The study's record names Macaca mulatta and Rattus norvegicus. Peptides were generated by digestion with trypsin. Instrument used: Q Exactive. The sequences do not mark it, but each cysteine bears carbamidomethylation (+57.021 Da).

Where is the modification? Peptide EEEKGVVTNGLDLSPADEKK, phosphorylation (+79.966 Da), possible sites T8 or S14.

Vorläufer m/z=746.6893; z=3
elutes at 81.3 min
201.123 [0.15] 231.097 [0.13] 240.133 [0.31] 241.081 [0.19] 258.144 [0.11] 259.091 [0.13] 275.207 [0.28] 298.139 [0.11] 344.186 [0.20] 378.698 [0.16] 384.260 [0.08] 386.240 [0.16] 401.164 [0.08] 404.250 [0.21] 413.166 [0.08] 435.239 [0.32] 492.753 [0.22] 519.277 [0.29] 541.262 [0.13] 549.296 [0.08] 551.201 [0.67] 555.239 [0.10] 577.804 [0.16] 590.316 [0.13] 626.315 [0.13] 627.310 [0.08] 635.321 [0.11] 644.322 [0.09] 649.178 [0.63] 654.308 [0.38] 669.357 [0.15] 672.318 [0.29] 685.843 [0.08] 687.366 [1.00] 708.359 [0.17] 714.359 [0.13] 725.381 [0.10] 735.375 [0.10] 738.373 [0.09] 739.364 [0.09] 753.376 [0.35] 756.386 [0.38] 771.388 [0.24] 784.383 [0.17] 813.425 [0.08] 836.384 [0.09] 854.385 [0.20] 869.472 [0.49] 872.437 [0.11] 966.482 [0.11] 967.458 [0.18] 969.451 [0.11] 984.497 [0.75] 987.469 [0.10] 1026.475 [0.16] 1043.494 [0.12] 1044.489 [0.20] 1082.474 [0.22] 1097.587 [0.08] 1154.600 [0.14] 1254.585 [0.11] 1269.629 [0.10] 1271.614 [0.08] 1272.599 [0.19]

The assignment to S14 agrees with y8 at 967.458, b10 at 1043.494 and y9 at 1082.474, while the assignment to T8 does not. The modification is assigned to S14: EEEKGVVTNGLDLS[Phospho]PADEKK.

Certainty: 99%
Fragment annotation: y2 = 275.207, y3 = 404.250, y4 = 519.277, y5 = 590.316, y6 = 687.366, y6²⁺ = 344.186, y8 = 967.458, y9 = 1082.474, b2 = 259.091, b6 = 672.318, b7 = 771.388, b8 = 872.437, b10 = 1043.494, b12 = 1271.614, y3-H2O = 386.240, y6-H2O = 669.357, y7-H3PO4 = 756.386, y7-H3PO4²⁺ = 378.698, y8-H3PO4 = 869.472, y8-H3PO4²⁺ = 435.239, y9-H3PO4 = 984.497, y9-H3PO4²⁺ = 492.753, y10-H3PO4 = 1097.587, y10-H3PO4²⁺ = 549.296, y11-H3PO4 = 1154.600, y11-H3PO4²⁺ = 577.804, b2-H2O = 241.081, b5-H2O = 555.239, b6-H2O = 654.308, b7-H2O = 753.376, b9-NH3 = 969.451, b10-NH3 = 1026.475, b12-NH3 = 1254.585, b12-H2O²⁺ = 627.310, a2 = 231.097, a6 = 644.322, internal-VT = 201.123, internal-EK-H2O = 240.133, internal-EK = 258.144, internal-KGVV = 384.260, internal-PADE = 413.166, internal-PADEK = 541.262